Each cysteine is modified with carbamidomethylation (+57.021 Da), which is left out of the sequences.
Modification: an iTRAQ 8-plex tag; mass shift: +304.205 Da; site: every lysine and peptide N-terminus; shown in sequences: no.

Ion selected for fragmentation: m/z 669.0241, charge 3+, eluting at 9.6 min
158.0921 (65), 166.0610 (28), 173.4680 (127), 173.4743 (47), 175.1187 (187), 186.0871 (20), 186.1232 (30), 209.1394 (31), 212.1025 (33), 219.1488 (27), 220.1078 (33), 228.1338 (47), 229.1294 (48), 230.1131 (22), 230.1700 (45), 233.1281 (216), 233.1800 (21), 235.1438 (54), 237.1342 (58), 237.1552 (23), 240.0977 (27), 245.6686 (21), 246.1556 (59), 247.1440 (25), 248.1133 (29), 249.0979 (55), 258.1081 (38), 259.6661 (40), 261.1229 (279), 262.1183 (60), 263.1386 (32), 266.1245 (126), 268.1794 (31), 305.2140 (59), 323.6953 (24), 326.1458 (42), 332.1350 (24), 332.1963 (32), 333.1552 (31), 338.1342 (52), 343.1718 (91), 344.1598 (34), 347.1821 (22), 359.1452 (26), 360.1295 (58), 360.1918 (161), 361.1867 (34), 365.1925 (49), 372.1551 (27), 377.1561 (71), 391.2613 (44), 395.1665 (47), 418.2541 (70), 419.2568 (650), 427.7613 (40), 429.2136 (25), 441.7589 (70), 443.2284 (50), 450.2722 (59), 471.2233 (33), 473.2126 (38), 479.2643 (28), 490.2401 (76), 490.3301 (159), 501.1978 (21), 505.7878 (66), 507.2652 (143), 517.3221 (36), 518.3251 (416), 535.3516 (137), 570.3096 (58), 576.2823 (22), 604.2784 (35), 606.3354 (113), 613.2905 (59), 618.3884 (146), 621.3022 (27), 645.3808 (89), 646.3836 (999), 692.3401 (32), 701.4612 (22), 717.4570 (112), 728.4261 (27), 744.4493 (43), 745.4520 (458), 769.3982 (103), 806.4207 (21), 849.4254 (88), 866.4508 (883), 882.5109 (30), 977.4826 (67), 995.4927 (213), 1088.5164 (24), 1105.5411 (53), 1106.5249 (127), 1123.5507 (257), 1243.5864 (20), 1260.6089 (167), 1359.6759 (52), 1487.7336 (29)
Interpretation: NVQVHQEPYVFNAR 99%
Mods: only the fixed ones | Chemical formula: C83[13C]7H137N26[15N]O25 | Monoisotopic mass: 2004.0484 Da | Mass error: +1.0 ppm | Share of listed intensity explained: 81% | Backbone bonds with an ion: 12 of 13 | Residues the ladder does not order: F11-N12
Peaks accounted for: 158.0921 = y(1)-NH3+, 175.1187 = y(1)+, 186.0871 = NA internal, 209.1394 = VH-CO internal, 219.1488 = VF-CO internal, 228.1338 = VQ internal, 229.1294 = y(2)-NH3+, 230.1131 = QE-CO internal, 233.1281 = PY-CO internal, 235.1438 = YV-CO internal, 237.1342 = VH internal, 240.0977 = QE-H2O internal, 246.1556 = y(2)+, 247.1440 = VF internal, 258.1081 = QE internal, 261.1229 = PY internal, 262.1183 = FN internal, 263.1386 = YV internal, 266.1245 = HQ internal, 305.2140 = tag ion, 333.1552 = FNA internal, 343.1718 = y(3)-NH3+, 360.1918 = PYV internal, 361.1867 = VFN internal, 365.1925 = QVH internal, 377.1561 = HQE-H2O internal, 391.2613 = a(1)+, 395.1665 = HQE internal, 419.2568 = b(1)+, 441.7589 = b(5)++, 490.2401 = y(4)-NH3+, 490.3301 = a(2)+, 505.7878 = b(6)++, 507.2652 = y(4)+, 518.3251 = b(2)+, 570.3096 = b(7)++, 606.3354 = y(5)+, 618.3884 = a(3)+, 621.3022 = PYVFN internal, 646.3836 = b(3)+, 692.3401 = PYVFNA internal, 717.4570 = a(4)+, 728.4261 = b(4)-NH3+, 745.4520 = b(4)+, 769.3982 = y(6)+, 849.4254 = y(7)-NH3+, 866.4508 = y(7)+, 882.5109 = b(5)+, 977.4826 = y(8)-H2O+, 995.4927 = y(8)+, 1105.5411 = y(9)-H2O+, 1106.5249 = y(9)-NH3+, 1123.5507 = y(9)+, 1243.5864 = y(10)-NH3+, 1260.6089 = y(10)+, 1359.6759 = y(11)+, 1487.7336 = y(12)+

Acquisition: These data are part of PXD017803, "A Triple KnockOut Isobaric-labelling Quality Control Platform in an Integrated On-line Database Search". This one is from Saccharomyces cerevisiae. Peptides were produced with trypsin as the protease. Peptides were fragmented with HCD.